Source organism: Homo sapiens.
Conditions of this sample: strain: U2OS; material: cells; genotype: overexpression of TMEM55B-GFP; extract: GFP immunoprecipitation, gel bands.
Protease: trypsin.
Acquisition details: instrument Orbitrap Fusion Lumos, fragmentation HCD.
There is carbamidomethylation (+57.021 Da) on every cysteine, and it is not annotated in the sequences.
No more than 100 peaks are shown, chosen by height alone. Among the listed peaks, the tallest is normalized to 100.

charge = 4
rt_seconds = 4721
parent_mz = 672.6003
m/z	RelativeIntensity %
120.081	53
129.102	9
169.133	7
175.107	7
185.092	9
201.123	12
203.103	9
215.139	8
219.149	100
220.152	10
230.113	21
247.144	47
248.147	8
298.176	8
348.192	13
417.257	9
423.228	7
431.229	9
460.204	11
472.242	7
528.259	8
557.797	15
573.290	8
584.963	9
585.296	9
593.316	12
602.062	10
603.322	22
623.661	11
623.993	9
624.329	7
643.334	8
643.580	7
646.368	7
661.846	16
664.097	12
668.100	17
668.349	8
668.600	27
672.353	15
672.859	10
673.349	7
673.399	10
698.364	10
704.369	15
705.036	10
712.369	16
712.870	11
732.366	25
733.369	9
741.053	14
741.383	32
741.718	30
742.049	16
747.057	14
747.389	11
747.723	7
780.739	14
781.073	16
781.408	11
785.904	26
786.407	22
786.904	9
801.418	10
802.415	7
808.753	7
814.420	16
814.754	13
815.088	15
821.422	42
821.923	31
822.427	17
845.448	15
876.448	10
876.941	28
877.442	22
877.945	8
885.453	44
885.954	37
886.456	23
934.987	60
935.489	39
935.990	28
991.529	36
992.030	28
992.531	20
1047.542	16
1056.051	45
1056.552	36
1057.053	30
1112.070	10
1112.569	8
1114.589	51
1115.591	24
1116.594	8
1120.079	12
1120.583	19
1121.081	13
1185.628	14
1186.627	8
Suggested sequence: VFTTQELVQAFTHAPATLEADRGGK
Probability: 99%
Next best: none found
Modified residues: none; Formula: C119H187N33O38; Calculated mass: 2686.3715 Da; Precursor error: +0.2 ppm; Matched intensity: 83%; Backbone bonds with an ion: 17 of 24; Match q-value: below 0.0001; Protein match: Activator of 90 kDa heat shock protein ATPase homolog 1 (AHSA1, O95433); Position in protein: 225-249; Organism: Homo sapiens; Precursor neutral mass: 2686.372 Da; Residues whose order the peaks leave open: V1-F2, P15-T17, A20-D21, R22-K25
What each peak is:
ion	m/z
y_4	417.26
y_6	603.32
y_7	732.37
y_8	845.45
y_8++	423.23
y_11	1114.59
y_11++	557.80
y_12	1185.63
y_12++	593.32
y_13++	661.85
y_14++	712.37
y_15++	785.90
y_16++	821.42
y_17++	885.45
y_18++	934.99
y_18+++	623.66
y_19++	991.53
y_20++	1056.05
y_20+++	704.37
y_21++	1120.08
y_21+++	747.06
y_22+++	780.74
y_23+++	814.42
b_2	247.14
b_3	348.19
y_1-H2O	129.10
y_17-H2O++	876.45
y_17-NH3++	876.94
y_20-NH3++	1047.54
b_4-H2O	431.23
b_7-H2O	801.42
a_2	219.15
p-H2O++++	668.10
p-NH3++++	668.35
TT-CO internal	175.11
TT-H2O internal	185.09
TT internal	203.10
TL internal	215.14
TQ internal	230.11
TTQE internal	460.20
TQEL internal	472.24
imm. F	120.08
a_2 13C	220.15
b_2 13C	248.15
y_18+++ 13C	623.99
y_18+++ 13C2	624.33
y_14++ 13C	712.87
y_7 13C	733.37
y_21+++ 13C	747.39
y_21+++ 13C2	747.72
y_22+++ 13C	781.07
y_22+++ 13C2	781.41
y_15++ 13C	786.41
y_15++ 13C2	786.90
b_7-H2O 13C	802.42
y_23+++ 13C	814.75
y_23+++ 13C2	815.09
y_16++ 13C	821.92
y_16++ 13C2	822.43
y_17-NH3++ 13C	877.44
y_17-NH3++ 13C2	877.95
y_17++ 13C	885.95
y_17++ 13C2	886.46
y_18++ 13C	935.49
y_18++ 13C2	935.99
y_19++ 13C	992.03
y_19++ 13C2	992.53
y_20++ 13C	1056.55
y_20++ 13C2	1057.05
y_11 13C	1115.59
y_11 13C2	1116.59
y_21++ 13C	1120.58
y_21++ 13C2	1121.08
y_12 13C	1186.63